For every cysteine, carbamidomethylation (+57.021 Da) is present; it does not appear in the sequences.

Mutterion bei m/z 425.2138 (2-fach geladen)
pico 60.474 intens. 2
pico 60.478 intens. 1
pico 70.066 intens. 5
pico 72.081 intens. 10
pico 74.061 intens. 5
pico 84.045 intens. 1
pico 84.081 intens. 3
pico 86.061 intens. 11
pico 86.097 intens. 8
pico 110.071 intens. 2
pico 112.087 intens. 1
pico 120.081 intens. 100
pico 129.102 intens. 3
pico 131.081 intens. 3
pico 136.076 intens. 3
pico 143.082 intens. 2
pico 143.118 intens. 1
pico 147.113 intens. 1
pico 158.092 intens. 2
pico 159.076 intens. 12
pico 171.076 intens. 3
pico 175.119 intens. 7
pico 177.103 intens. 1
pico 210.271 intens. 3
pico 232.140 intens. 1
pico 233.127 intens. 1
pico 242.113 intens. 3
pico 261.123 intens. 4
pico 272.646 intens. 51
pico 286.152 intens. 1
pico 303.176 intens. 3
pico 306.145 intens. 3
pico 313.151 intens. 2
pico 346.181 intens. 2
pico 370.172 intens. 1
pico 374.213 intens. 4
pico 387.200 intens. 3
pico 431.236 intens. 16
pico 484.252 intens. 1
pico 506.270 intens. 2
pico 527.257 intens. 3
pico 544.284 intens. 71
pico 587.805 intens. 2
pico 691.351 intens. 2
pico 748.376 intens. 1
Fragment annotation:
  175.119 y1
  232.140 y2
  544.284 y5
  272.646 y5²⁺
  691.351 y6
  346.181 y6²⁺
  748.376 y7
  159.076 b2
  306.145 b3
  158.092 y1-NH3
  527.257 y5-NH3
  74.061 a1
  131.081 a2
  313.151 int. SQP
  370.172 int. SQPG
  70.066 imm P
  84.045 imm Q-NH3
  112.087 imm R-NH3
  120.081 imm F
Matches: {"TGFSQPGR": 0.95}
Mods: none | Elemental formula: C36H56N12O12 | Monoisotopic mass: 848.4141 Da | Backbone bonds with an ion: 5 of 7 | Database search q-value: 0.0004 | Order not fixed by the main ion series: S4-P6

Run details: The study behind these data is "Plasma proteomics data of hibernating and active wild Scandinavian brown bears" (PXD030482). Sample organism: Ursus arctos arctos. The protein sample was treated with trypsin for digestion. How were the spectra acquired? On Q Exactive HF, using HCD.